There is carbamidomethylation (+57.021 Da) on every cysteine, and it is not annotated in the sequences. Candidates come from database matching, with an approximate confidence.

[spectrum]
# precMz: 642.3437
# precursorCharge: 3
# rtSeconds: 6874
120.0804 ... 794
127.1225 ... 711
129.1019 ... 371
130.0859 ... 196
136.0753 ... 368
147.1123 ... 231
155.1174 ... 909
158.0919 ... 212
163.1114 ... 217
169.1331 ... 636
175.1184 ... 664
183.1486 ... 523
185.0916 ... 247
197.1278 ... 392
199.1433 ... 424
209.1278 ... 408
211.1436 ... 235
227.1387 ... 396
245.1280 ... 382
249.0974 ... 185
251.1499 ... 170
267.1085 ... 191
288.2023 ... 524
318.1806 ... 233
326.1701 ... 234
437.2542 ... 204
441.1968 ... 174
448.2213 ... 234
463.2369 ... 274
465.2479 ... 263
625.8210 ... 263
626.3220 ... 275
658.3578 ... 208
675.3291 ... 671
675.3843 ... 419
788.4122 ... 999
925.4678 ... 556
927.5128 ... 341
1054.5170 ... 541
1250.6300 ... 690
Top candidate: (+26.02)-KYFPIPVEHLEEEIR (confidence 0.90)
Modifications: an acetaldehyde adduct on the N-terminus; Precursor mass error: -0.1 ppm; Cleavages seen: 11 of 14; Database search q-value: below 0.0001; Protein's organism: Homo sapiens; Order not fixed by the main ion series: P4-I5, P6-V7
Peak annotations: imm F (120.0804), a1 (127.1225), imm Y (136.0753), b1 (155.1174), y1-NH3 (158.0919), internal PV-CO (169.1331), y1 (175.1184), internal PI-CO (183.1486), internal PV (197.1278), y3++ (209.1278), internal PI (211.1436), internal FP (245.1280), internal EH-H2O (249.0974), internal HL (251.1499), internal EH (267.1085), y2 (288.2023), b2 (318.1806), internal PVE (326.1701), a3 (437.2542), b3-NH3 (448.2213), y7++ (463.2369), b3 (465.2479), y10++ (625.8210), y10++ 13C (626.3220), b5-NH3 (658.3578), y5 (675.3291), b5 (675.3843), y6 (788.4122), y7 (925.4678), y8 (1054.5170), y10 (1250.6300)

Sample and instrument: The sample under study is from Homo sapiens. The study characterises S656, a molecular glue degrader that drives CRL4-dependent degradation of cyclin K, found in a phenotypic screen of primary acute myeloid leukemia specimens. Whole-proteome mass spectrometry compared OCI-AML5 cells treated for 5 hours with 8 µM S656 or DMSO vehicle in biological triplicate. Recorded for this sample: strain: OCI-AML5; material: cells. The peptides result from digestion with trypsin. Run on Q Exactive HF, fragmented with HCD.